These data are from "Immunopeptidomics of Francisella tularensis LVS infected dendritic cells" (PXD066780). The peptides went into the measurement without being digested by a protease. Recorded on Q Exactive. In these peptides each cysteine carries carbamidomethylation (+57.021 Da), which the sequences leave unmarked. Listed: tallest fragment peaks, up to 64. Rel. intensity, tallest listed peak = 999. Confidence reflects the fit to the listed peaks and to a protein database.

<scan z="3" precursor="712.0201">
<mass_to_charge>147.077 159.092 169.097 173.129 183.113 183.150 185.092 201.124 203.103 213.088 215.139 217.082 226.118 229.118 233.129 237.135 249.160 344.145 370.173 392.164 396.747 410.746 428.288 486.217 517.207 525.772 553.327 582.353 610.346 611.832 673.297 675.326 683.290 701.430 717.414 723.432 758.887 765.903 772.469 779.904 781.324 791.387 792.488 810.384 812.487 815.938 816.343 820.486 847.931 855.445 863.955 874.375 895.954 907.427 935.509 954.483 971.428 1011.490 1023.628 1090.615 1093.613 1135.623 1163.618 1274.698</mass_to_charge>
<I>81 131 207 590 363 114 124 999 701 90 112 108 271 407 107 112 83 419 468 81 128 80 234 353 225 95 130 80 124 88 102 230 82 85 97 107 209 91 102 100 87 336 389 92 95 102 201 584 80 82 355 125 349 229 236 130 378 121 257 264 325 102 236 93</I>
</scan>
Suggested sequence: LDDPIWRGPLPSNGVM[+15.9949]HVD
Confidence: 90%
Modified residues: oxidation on M16; Theoretical neutral mass: 2133.0313 Da; Precursor error: +3.3 ppm; Matched intensity: 39%; From protein: Cytoplasmic FMR1-interacting protein 1 (Cyfip1, Q7TMB8); Taxon: Mus musculus; Order not fixed by the main ion series: L1-D2, P4-P9, S12-N13, G14-V15, H17-D19
Labelled peaks: 159.09: imm. W, 201.12: a2, 229.12: b2, 344.15: b3, 370.17: y3, 486.22: y9^2+, 517.21: y4, 525.77: b9^2+, 553.33: internal PIWR, 610.35: internal PIWRG, 673.30: y6, 863.96: y16-64^2+, 874.38: y8, 895.95: y16^2+, 907.43: y9-64, 971.43: y9, 1135.62: a10, 1163.62: b10